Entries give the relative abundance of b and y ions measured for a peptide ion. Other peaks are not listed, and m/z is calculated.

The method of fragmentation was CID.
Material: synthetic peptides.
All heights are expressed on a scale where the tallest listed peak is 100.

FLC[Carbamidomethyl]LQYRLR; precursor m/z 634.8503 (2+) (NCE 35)
261.160 26 b2
288.203 43 y2
304.187 2 y4(2+)
368.217 15 y5(2+)
421.190 100 b3
424.759 29 y6(2+)
444.304 14 y3
491.252 9 b7(2+)
504.774 74 y7(2+)
534.274 20 b4
561.316 54 y8(2+)
607.367 61 y4
662.333 12 b5
735.426 40 y5
825.396 8 b6
848.510 29 y6
981.497 65 b7
1008.541 22 y7
1094.582 63 b8
1121.625 9 y8

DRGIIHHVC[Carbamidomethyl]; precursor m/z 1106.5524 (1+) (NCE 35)
415.176 4 y3
442.241 11 b4
552.235 68 y4
555.325 32 b5
665.319 6 y5
692.384 4 b6
778.403 8 y6
829.443 16 b7
835.424 8 y7
928.511 100 b8
991.525 44 y8

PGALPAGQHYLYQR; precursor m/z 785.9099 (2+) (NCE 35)
226.119 7 b3
303.178 2 y2
339.203 12 b4
415.219 1 b9(2+)
436.255 2 b5
466.241 9 y3
504.257 1 y7(2+)
507.293 3 b6
532.767 2 y8(2+)
553.293 1 b11(2+)
564.314 2 b7
568.286 3 y9(2+)
579.325 9 y4
616.812 68 y10(2+)
634.825 22 b12(2+)
673.354 11 y11(2+)
692.373 5 b8
698.854 2 b13(2+)
708.873 6 y12(2+)
737.383 8 y13(2+)
742.388 15 y5
829.432 5 b9
879.447 15 y6
992.495 6 b10
1007.506 4 y7
1064.527 14 y8
1105.579 7 b11
1135.564 6 y9
1232.617 100 y10
1268.642 4 b12
1345.701 1 y11
1396.701 6 b13
1416.738 1 y12
1473.760 1 y13

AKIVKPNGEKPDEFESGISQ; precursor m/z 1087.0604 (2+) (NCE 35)
313.223 1 b3
347.193 1 y3
404.214 1 y4
412.292 12 b4
491.246 4 y5
540.387 11 b5
620.289 2 y6
637.440 1 b6
639.364 1 b12(2+)
683.312 1 y12(2+)
711.823 1 y13(2+)
751.482 4 b7
767.357 4 y7
768.844 2 y14(2+)
777.420 2 b14(2+)
808.504 3 b8
817.371 3 y15(2+)
841.941 5 b15(2+)
881.418 8 y16(2+)
885.457 8 b16(2+)
896.400 7 y8
913.968 22 b17(2+)
930.952 12 y17(2+)
937.547 14 b9
970.510 100 b18(2+)
987.494 13 y18(2+)
1011.427 4 y9
1014.026 98 b19(2+)
1051.542 5 y19(2+)
1065.641 33 b10
1108.479 14 y10
1162.694 1 b11
1236.574 13 y11
1277.721 25 b12
1365.617 2 y12
1406.764 11 b13
1422.638 6 y13
1536.681 2 y14
1553.832 8 b14
1633.734 54 y15
1682.875 11 b15
1761.829 8 y16
1769.907 1 b16
1826.928 1 b17
1860.897 2 y17
1940.012 1 b18
1973.981 1 y18

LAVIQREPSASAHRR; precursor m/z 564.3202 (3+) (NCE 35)
166.114 1 y2(2+)
175.119 8 y1
185.128 8 b2
234.643 2 y3(2+)
270.162 2 y4(2+)
284.197 7 b3
313.678 3 y5(2+)
331.220 2 y2
341.224 1 b6(2+)
349.196 3 y6(2+)
392.712 1 y7(2+)
397.281 2 b4
405.745 1 b7(2+)
441.239 100 y8(2+)
454.272 1 b8(2+)
468.279 5 y3
497.788 12 b9(2+)
505.760 4 y9(2+)
525.340 2 b5
533.306 2 b10(2+)
539.316 3 y4
576.822 1 b11(2+)
583.810 3 y10(2+)
612.341 1 b12(2+)
626.348 8 y5
647.840 8 y11(2+)
681.441 6 b6
697.385 4 y6
704.382 16 y12(2+)
753.916 10 y13(2+)
758.921 50 b14(2+)
784.417 2 y7
789.435 8 y14(2+)
810.483 52 b7
881.470 2 y8
907.536 1 b8
994.568 1 b9
1010.513 1 y9
1065.605 1 b10
1152.637 1 b11
1166.614 1 y10
1223.674 2 b12
1360.733 1 b13

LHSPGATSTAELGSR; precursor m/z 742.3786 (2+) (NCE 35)
251.150 22 b2
262.151 1 y2
319.172 1 y3
338.182 21 b3
367.196 1 y7(2+)
376.190 1 b8(2+)
432.257 3 y4
435.235 1 b4
492.257 1 b5
496.754 1 y10(2+)
525.265 1 y11(2+)
561.299 1 y5
563.294 2 b6
573.791 4 y12(2+)
583.296 1 b12(2+)
617.307 24 y13(2+)
632.336 2 y6
655.323 1 b14(2+)
664.341 1 b7
685.837 5 y14(2+)
733.384 100 y7
751.373 1 b8
820.416 4 y8
852.421 1 b9
921.464 7 y9
923.458 1 b10
992.501 2 y10
1049.522 3 y11
1052.501 3 b11
1146.575 84 y12
1165.585 1 b12
1222.606 1 b13
1233.607 49 y13
1309.638 1 b14
1370.666 1 y14

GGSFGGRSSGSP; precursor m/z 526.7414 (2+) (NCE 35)
202.082 1 b3
203.103 2 y2
260.124 2 y3
295.648 1 y6(2+)
310.151 1 b7(2+)
347.156 1 y4
349.151 5 b4
397.183 3 b9(2+)
406.172 7 b5
425.694 2 b10(2+)
426.204 17 y9(2+)
434.188 6 y5
469.210 57 b11(2+)
498.231 3 y11(2+)
590.289 2 y6
619.295 8 b7
647.311 10 y7
704.332 27 y8
706.327 3 b8
793.359 7 b9
850.380 10 b10
851.401 7 y9
937.412 100 b11
938.433 35 y10